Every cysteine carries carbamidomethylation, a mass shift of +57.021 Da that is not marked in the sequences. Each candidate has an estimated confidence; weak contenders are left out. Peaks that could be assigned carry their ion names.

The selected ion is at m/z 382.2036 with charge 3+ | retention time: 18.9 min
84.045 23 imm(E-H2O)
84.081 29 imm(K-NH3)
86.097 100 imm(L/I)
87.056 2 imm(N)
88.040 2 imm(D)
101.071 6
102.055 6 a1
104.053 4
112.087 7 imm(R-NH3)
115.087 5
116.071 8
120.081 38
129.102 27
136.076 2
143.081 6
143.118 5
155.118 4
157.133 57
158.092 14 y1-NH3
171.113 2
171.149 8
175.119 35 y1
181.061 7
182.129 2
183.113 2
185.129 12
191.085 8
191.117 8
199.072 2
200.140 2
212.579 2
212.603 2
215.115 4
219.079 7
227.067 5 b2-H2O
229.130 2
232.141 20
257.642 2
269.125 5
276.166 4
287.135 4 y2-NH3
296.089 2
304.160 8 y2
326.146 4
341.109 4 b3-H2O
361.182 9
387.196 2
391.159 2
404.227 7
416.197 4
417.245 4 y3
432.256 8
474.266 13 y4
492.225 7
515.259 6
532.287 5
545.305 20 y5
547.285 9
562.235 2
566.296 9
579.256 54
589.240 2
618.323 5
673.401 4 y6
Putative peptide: EDNIKAGLER - firm
Mods: none; Elemental formula: C47H81N15O18; Monoisotopic mass: 1143.5884 Da; Backbone bonds with an ion: 6 of 9; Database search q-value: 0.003; Precursor neutral mass: 1143.589 Da

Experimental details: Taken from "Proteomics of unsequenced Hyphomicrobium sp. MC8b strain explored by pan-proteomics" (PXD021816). The analysed material came from Hyphomicrobium sp. MC8b. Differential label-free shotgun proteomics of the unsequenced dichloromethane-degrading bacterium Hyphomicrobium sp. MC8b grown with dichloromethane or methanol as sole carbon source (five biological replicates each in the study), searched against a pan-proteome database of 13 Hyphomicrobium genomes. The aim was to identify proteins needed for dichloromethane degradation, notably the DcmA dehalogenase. Experimental condition: strain: MC8b; material: cells; medium: mineral minimal medium; time: exponential phase; genome: PRJEB40967. The proteins underwent trypsin digestion. The mass spectrometer used for acquisition was Q Exactive HF.